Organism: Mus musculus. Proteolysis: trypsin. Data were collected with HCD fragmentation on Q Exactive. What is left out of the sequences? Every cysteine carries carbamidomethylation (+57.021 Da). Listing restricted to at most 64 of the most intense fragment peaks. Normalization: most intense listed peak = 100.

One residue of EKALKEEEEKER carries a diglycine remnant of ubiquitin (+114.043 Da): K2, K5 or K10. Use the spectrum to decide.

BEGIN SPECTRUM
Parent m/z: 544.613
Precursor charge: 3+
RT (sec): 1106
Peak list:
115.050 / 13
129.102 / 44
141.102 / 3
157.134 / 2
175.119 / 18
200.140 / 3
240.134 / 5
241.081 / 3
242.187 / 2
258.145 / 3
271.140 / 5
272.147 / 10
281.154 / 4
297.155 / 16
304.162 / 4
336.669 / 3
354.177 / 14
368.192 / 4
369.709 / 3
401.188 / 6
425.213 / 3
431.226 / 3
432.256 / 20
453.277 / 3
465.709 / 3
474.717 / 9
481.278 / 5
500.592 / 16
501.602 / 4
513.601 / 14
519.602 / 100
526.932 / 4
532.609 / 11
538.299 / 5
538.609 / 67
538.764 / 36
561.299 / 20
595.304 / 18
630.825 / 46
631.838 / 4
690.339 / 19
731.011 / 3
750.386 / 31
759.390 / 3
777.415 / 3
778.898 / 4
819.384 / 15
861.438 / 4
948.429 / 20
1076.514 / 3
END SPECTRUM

The modification sits at K2, so the peptide is EK[+114.0429]ALKEEEEKER. Checked against y8++ at 538.764, y9++ at 595.304 and y10++ at 630.825: K2 fits, no fit for K5. There is a fit between y8++ at 538.764, y10++ at 630.825 and y7+ at 948.429 and K2, and none between y8++ at 538.764, y10++ at 630.825 and y7+ at 948.429 and K10.

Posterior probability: 99%
What each peak is:
| m/z | ion |
|---|---|
| 175.119 | y1+ |
| 304.162 | y2+ |
| 432.256 | y3+ |
| 561.299 | y4+ |
| 281.154 | y4++ |
| 690.339 | y5+ |
| 819.384 | y6+ |
| 948.429 | y7+ |
| 474.717 | y7++ |
| 1076.514 | y8+ |
| 538.764 | y8++ |
| 595.304 | y9++ |
| 630.825 | y10++ |
| 501.602 | y11+++ |
| 272.147 | y4-H2O++ |
| 336.669 | y5-H2O++ |
| 401.188 | y6-H2O++ |
| 465.709 | y7-H2O++ |
| 354.177 | b2-H2O+ |
| 425.213 | b3-H2O+ |
| 538.299 | b4-H2O+ |
| 538.609 | precursor-H2O+++ |
| 240.134 | internal KE-H2O |
| 242.187 | internal LK |
| 258.145 | internal KE |